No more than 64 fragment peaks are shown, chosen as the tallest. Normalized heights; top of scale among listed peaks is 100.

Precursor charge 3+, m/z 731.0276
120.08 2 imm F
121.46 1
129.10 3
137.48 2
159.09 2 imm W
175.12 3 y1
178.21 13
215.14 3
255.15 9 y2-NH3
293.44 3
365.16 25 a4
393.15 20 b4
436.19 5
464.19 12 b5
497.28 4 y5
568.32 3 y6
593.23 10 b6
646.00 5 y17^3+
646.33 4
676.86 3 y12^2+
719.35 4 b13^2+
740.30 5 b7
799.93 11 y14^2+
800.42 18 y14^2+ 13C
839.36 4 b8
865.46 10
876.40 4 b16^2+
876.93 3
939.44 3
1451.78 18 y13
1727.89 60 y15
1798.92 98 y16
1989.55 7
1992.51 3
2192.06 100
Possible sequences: {"[Gln->pyro-Glu]-QGSHAEFVVVRDEWAGPAPR": 0.99}
Mods: cyclisation to pyroglutamate on the N-terminus; Theoretical neutral mass: 2190.0606 Da; Matched intensity: 67%; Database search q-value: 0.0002; Protein match: Reticulon-4-interacting protein 1, mitochondrial (LOC113498437, A0A7E5W0S6); Residues: 106-125; Species: Trichoplusia ni; Precursor neutral mass: 2190.061 Da; Order not shown by the fragments: Q1-S3, V9-E13, P17-P19

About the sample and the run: Species listed for the study: Spodoptera frugiperda and Trichoplusia ni. Recorded for this sample: strain: High Five; material: cells; extract: tryptic peptides, high pH reversed-phase prefractionated; method: MaxQuant Andromeda peak list, HCD FTMS. Enzyme: trypsin. These are deconvoluted peaks, so an ion of higher charge, the precursor included, can appear at its 1+ m/z.